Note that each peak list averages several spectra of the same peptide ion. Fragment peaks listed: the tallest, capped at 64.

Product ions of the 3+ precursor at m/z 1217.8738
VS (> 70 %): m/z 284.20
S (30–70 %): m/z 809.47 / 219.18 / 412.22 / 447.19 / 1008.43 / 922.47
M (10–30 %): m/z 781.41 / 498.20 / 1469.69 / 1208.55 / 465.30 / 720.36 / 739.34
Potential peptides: {"AETYFVALDDTGHVIN[Deamidated]SGYQTC[Carbamidomethyl]AEYDTDPQAAK": 0.60}
Peak labels:
| m/z | ion |
|---|---|
| 284.20 | b3-H2O |
| 447.19 | b4-H2O |
| 465.30 | b4 |
| 809.47 | y22+++ |
| 1008.43 | y9 |
| 1208.55 | y11 |
| 1469.69 | y13 |

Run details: Sample origin: Escherichia coli. Frag. method: HCD. Fragment m/z values are accurate only to about 0.5.